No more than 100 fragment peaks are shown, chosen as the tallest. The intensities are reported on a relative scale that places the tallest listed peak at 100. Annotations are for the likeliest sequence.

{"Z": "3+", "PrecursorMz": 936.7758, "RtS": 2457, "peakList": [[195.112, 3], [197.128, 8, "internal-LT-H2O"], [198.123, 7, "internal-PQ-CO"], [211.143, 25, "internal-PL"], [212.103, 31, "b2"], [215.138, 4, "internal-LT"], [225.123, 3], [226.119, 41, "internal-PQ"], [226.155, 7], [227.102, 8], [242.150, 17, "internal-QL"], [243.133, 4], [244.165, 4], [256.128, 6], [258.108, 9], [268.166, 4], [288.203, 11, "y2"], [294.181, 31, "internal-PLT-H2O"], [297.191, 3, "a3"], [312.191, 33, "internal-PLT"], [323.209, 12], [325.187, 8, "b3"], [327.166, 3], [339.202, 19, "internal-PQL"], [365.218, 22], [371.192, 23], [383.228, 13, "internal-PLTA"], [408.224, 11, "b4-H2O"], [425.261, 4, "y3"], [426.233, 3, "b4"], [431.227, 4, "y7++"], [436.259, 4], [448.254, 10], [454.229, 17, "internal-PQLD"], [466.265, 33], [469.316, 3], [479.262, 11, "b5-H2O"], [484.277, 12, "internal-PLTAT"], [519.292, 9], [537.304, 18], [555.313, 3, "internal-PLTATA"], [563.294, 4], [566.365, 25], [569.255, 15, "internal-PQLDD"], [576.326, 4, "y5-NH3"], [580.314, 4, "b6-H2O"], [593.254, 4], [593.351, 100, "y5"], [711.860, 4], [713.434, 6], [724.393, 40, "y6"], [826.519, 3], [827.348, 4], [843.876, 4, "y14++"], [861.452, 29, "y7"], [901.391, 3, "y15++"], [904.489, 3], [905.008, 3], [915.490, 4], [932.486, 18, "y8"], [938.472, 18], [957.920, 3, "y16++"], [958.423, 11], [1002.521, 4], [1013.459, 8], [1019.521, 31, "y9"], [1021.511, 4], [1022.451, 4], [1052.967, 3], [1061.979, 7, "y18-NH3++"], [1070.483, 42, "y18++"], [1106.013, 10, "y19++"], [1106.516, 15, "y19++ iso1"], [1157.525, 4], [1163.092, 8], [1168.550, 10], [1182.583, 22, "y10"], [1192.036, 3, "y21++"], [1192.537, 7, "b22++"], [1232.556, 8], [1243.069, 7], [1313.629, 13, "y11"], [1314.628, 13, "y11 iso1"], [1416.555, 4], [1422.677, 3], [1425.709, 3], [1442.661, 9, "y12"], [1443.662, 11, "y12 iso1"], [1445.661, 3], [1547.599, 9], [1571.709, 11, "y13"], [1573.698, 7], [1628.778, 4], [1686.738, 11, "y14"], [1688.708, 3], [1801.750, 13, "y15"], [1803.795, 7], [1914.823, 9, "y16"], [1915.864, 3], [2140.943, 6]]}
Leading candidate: [+43.0058]-APLTATAPQLDDEEMYSAHMPAHLR - confident, 99%
PTMs: carbamylation on the N-terminus
Precursor mass error: +1.7 ppm
Matched intensity: 66%
Backbone bonds with an ion: 19 of 24
Species: Homo sapiens
Measured neutral mass: 2807.306 Da

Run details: Biological source: Homo sapiens. The sample: material: lung tissue; clinical group: lung squamous cell carcinoma tumor; method: label-free LC-MS/MS, Q Exactive, basic reversed-phase fractionation; fraction: bRPLC fraction 06. Digest: trypsin. Fragmentation used: HCD.